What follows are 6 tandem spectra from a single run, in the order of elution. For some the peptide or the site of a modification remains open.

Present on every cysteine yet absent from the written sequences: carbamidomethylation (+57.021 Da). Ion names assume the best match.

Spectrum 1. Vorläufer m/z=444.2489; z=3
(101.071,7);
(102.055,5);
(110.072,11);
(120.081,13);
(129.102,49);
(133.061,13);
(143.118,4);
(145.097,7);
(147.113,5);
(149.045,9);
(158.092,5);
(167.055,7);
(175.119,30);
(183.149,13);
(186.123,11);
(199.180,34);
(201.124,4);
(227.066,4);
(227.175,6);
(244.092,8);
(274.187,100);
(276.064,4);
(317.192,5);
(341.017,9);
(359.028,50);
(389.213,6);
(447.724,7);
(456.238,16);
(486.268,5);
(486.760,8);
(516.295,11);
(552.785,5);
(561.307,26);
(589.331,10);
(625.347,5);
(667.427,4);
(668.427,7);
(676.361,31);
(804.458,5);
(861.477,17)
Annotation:
175.119: y1 +R
274.187: y2 +V
389.213: y3 +D
589.331: y5 +SL
676.361: y6 +S
804.458: y7 +K
861.477: y8 +G
552.785: y10^2 +DQ
227.175: b2 +LL
158.092: y1-NH3
486.268: y9-H2O^2
486.760: y9-NH3^2
199.180: a2
186.123: int GK
201.124: int SL
244.092: int DQ
101.071: imm(Q)
Candidate: LLDQGKSSLDVR [0.99]
Modifications: none; Order not fixed by the main ion series: D3-Q4, S8-L9

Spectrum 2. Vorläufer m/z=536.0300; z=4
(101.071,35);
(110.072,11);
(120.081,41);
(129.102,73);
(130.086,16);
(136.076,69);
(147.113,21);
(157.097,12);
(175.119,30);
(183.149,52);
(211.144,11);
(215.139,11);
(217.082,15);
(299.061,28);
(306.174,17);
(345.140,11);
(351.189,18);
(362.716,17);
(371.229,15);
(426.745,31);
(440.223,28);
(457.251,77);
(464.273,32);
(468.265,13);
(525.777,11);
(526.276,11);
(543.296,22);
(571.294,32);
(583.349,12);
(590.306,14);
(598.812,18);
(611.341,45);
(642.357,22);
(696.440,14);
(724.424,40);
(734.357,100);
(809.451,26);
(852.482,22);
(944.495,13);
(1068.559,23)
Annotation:
175.119: y1 +R
457.251: y4 +PGQ
571.294: y5 +N
734.357: y6 +Y
944.495: y8 +PI
351.189: b3 +RGH
464.273: b4 +L
611.341: b5 +F
306.174: b5^2
724.424: b6 +L
362.716: b6^2
852.482: b7 +Q
426.745: b7^2
1068.559: b9 +TD
598.812: b10^2 +Q
440.223: y4-NH3
468.265: b8-H2O^2
525.777: b9-H2O^2
583.349: a5
183.149: int PI-CO
211.144: int PI
217.082: int TD
345.140: int QTD
101.071: imm(Q)
110.072: imm(H)
120.081: imm(F)
136.076: imm(Y)
526.276: b9-H2O^2 iso1
Candidate: RGHLFLQTDQPIYNPGQR picked at isotope +1 [0.90]
Modifications: none; Order not fixed by the main ion series: R1-H3, T8-D9, P11-I12, P15-Q17

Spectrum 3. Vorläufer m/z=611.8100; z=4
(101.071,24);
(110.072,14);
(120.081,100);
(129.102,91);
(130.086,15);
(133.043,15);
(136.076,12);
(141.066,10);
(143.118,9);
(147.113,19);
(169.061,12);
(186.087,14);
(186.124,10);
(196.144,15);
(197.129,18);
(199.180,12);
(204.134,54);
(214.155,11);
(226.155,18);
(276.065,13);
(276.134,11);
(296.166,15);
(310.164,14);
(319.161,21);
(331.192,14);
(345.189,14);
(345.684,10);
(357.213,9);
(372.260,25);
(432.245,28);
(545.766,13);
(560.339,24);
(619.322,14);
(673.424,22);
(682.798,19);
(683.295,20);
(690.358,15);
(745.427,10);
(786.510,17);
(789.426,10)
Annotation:
147.113: y1 +K
204.134: y2 +G
319.161: y3 +D
432.245: y4 +L
560.339: y5 +K
673.424: y6 +L
786.510: y7 +L
129.102: y1-H2O
130.086: y1-NH3
186.124: y2-H2O
619.322: b5-H2O
310.164: b5-H2O^2
690.358: b6-H2O
345.684: b6-H2O^2
789.426: b7-H2O
545.766: b10-H2O^2
683.295: b12-H2O^2
276.065: int DC
276.134: int FQ
357.213: int KLD
101.071: imm(Q)
110.072: imm(H)
120.081: imm(F)
133.043: imm(C(cam))
Candidate: Q[+0.9840]LKEHAVEGDCDFQLLKLDGK [0.45]; or QLKEHAVEGDCDFQ[+0.9840]LLKLDGK [0.25]; or QLKEHAVEGDCDFQLLKLDGK picked at isotope +1 [0.20]

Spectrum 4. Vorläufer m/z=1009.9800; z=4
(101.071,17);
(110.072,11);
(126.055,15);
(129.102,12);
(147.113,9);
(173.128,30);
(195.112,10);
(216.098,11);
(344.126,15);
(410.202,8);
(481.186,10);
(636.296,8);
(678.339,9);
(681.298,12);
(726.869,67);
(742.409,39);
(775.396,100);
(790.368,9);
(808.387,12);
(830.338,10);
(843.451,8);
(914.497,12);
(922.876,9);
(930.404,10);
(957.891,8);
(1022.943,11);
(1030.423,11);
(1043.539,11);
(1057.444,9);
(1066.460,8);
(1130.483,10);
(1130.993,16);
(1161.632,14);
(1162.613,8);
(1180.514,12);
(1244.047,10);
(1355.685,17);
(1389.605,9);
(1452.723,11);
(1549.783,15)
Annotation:
147.113: y1 +K
742.409: y6
843.451: y7 +T
914.497: y8 +A
1043.539: y9 +E
1355.685: y12 +PSQ
678.339: y12^2
1452.723: y13 +P
726.869: y13^2
1549.783: y14 +P
775.396: y14^2
681.298: b6
1389.605: b13
930.404: b17^2
1022.943: b19^2 +GQ
1066.460: b20^2 +S
1130.483: b21^2 +Q
1244.047: b23^2 +VQ
129.102: y1-H2O
1057.444: b20-H2O^2
173.128: a2
195.112: int PP
216.098: int SQ
344.126: int PMD
410.202: int PPSQ
481.186: int PMDH
636.296: int PPPSQE
101.071: imm(Q)
110.072: imm(H)
1130.993: b21^2 iso1
Candidate: SLPMDHPDSSQHGPPFEGQSQVQPPPSQEATPLQQEK picked at isotope +1 [0.90]
Modifications: none; Order not fixed by the main ion series: S1-H6, P7-G13, P14-E17, G18-Q19, V22-Q23, P26-Q28, P32-E36

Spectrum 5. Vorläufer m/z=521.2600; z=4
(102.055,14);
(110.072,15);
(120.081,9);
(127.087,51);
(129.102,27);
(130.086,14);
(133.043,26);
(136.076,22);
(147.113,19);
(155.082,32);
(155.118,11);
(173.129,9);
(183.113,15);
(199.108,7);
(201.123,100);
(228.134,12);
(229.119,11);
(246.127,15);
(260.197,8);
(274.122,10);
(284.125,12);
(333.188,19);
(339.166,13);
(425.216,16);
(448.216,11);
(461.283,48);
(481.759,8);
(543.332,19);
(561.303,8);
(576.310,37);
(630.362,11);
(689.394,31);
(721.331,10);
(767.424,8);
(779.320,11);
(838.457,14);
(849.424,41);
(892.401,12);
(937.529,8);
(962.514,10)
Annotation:
147.113: y1 +K
461.283: y4 +GTR
576.310: y5 +D
689.394: y6 +L
849.424: y7 +C
425.216: y7^2
962.514: y8 +L
481.759: y8^2
229.119: b2 +N[+0.9840]L
129.102: y1-H2O
130.086: y1-NH3
201.123: a2
228.134: int LN
246.127: int LC-CO
274.122: int LC
102.055: imm(E)
133.043: imm(C(cam))
136.076: imm(Y)
Candidate: N[+0.9840]LNEKDYELLCLDGTRK [0.55]; or NLN[+0.9840]EKDYELLCLDGTRK [0.35]
The site of the modification is ambiguous.

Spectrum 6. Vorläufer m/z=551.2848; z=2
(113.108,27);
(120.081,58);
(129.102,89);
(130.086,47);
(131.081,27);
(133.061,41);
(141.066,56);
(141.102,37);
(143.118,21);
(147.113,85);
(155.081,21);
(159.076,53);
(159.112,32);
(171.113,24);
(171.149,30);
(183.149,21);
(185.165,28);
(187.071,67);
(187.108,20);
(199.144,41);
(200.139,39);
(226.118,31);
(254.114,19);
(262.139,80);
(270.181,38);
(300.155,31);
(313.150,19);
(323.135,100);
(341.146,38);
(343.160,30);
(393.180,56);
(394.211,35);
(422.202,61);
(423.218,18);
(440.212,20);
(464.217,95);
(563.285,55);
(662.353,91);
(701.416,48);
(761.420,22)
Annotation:
147.113: y1 +K
262.139: y2 +D
393.180: y3 +M
464.217: y4 +A
563.285: y5 +V
662.353: y6 +V
761.420: y7 +V
254.114: b3 +[-17.0265]-QAA
341.146: b4 +S
440.212: b5 +V
129.102: y1-H2O
130.086: y1-NH3
323.135: b4-H2O
422.202: b5-H2O
155.081: a2
226.118: a3
313.150: a4
131.081: int AS-CO
141.066: int AS-H2O
143.118: int VA-CO
159.076: int AS
159.112: int SV-CO
171.113: int VA
171.149: int VV-CO
187.108: int SV
199.144: int VV
270.181: int VVA
Candidate: [-17.0265]-QAASVVVAMDK [0.99]
Modifications: cyclisation to pyroglutamate on the N-terminus; Order not fixed by the main ion series: Q1-A3

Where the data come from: The sample under study is from Homo sapiens. Sample details: material: PBMC supernatant (secretome). The proteins were cleaved with trypsin. Fragmentation method: HCD.